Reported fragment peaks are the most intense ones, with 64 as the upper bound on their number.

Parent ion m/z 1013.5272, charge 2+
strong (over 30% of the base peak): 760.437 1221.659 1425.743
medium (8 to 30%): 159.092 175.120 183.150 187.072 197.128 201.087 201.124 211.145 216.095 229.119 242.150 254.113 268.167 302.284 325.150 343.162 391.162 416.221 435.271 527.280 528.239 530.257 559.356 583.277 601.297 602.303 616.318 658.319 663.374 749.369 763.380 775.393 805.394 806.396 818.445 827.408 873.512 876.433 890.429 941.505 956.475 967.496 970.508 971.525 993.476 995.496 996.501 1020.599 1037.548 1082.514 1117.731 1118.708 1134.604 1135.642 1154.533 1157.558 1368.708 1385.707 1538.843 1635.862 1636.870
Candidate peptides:
  AGFDPLGFSNFIPLDFLR, 99%
Modifications: none
Chemical formula: C98H140N22O25
Calculated mass: 2025.0360 Da
Error: +1.9 ppm
Intensity explained: 51%
Backbone bonds with an ion: 11 of 17
Source protein: Light harvesting complex protein (LHCP34, D7FWB9)
Location: 61-78
Protein's organism: Ectocarpus siliculosus
Order not shown by the fragments: A1-D4, S9-N10, L14-D15, F16-L17
Fragment annotation: y1 (175.120); internal-PL-CO (183.150); internal-LD-CO (201.124); internal-PL (211.145); internal-LD (229.119); internal-PLG (268.167); b4 (391.162); y3 (435.271); b6-H2O (583.277); b6 (601.297); b7 (658.319); y5 (663.374); y6 (760.437); b8 (805.394); y14++ (818.445); y7 (873.512); y8 (1020.599); y10 (1221.659); y11 (1368.708); y12 (1425.743); y13 (1538.843); y14 (1635.862); y14 13C (1636.870)

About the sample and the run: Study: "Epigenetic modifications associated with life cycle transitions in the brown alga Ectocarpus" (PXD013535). Biological source: Ectocarpus siliculosus. Recorded for this sample: strain: Ec32; material: histones from isolated nuclei; extract: acid-extracted histones, SDS-PAGE gel band, protease digest. Protein cleavage by trypsin. Setup: Q Exactive HF-X, HCD.